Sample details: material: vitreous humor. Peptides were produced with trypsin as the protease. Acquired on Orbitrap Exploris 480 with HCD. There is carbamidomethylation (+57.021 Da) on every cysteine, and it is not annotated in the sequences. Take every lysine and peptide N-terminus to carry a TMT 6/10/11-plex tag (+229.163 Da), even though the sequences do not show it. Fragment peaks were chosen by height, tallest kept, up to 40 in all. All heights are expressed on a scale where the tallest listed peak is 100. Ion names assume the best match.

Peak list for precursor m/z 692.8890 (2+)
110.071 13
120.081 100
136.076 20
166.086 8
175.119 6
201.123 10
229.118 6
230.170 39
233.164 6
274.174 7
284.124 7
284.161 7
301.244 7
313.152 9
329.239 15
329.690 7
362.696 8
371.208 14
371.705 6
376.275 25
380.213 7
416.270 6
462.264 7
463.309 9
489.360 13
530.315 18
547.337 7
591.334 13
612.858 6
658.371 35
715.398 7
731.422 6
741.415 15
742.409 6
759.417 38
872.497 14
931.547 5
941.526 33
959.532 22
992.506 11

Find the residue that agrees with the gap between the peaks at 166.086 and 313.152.
The residue mass of phenylalanine (F) is 147.068, which matches the gap of 147.066.

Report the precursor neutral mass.
Taking the proton mass 1.00728 off the m/z and then multiplying by 2 gives 1383.763 Da.

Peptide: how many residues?
It contains 10 residues.

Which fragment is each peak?
y1 (166.086), y2 (313.152), b1 (329.239), b2 (416.270), b3 (530.315), b4 (658.371), b5 (759.417), b6 (872.497), b7 (959.532), b5-H2O (741.415), b7-H2O (941.526), a1 (301.244), a5 (731.422), internal-LS (201.123), F immonium (120.081), tag ion (230.170)

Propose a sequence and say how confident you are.
VSNQTLSLFF, very strong, 99%

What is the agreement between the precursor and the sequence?
Against the calculated m/z of 692.8873, the error is +2.4 ppm.

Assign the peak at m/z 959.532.
m/z 959.532 corresponds to b7, i.e. the first 7 residues (VSNQTLS), charge 1+.

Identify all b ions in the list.
b1, b2, b3, b4, b5, b6 and b7.

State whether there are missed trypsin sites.
The peptide contains none.